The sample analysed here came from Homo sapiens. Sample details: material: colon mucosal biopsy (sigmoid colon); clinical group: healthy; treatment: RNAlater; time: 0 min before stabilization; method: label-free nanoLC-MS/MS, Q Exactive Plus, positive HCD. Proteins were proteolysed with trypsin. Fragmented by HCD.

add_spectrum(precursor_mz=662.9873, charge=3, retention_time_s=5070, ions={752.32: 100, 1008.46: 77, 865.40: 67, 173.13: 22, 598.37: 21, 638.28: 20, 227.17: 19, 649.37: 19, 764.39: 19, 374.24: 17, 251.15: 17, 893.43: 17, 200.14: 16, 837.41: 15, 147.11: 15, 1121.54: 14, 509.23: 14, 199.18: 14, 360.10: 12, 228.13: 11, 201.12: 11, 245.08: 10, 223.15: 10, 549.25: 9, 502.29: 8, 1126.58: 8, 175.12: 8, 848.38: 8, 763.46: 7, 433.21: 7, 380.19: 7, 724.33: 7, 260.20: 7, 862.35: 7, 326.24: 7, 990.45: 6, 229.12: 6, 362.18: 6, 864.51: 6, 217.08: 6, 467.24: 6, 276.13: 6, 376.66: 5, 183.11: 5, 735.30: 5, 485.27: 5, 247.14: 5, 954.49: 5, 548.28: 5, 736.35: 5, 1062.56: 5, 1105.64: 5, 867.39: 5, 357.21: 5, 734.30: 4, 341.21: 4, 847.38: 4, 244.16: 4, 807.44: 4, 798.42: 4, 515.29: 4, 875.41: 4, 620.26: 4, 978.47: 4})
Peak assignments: 147.11 -> y1 | 260.20 -> y2 | 374.24 -> y3 | 502.29 -> y4 | 649.37 -> y5 | 764.39 -> y6 | 893.43 -> y7 | 1008.46 -> y8 | 1121.54 -> y9 | 251.15 -> b2 | 380.19 -> b3 | 509.23 -> b4 | 638.28 -> b5 | 752.32 -> b6 | 376.66 -> b6^2+ | 865.40 -> b7 | 433.21 -> b7^2+ | 357.21 -> y3-17 | 485.27 -> y4-17 | 990.45 -> y8-18 | 362.18 -> b3-18 | 620.26 -> b5-18 | 734.30 -> b6-18 | 735.30 -> b6-17 | 847.38 -> b7-18 | 848.38 -> b7-17 | 223.15 -> a2 | 724.33 -> a6 | 837.41 -> a7 | 199.18 -> internal LI-28 | 200.14 -> internal NL-28 | 201.12 -> internal ID-28 | 217.08 -> internal DE-28 | 227.17 -> internal LI | 228.13 -> internal NL | 229.12 -> internal ID | 245.08 -> internal DE | 276.13 -> internal FQ | 341.21 -> internal NLI | 360.10 -> internal DED
ID: HIEEENLIDEDFQNLK selected as M+1
P(correct): 0.90
Formula: C86H132N22O32 | Monoisotopic mass: 1984.9378 Da | Backbone bonds with an ion: 14 of 15 | Source protein: Mucin-13 (MUC13, Q9H3R2) | Position in protein: 453-468 | Taxon: Homo sapiens | Neutral mass: 1985.940 Da (M+1 peak) | Order not shown by the fragments: H1-I2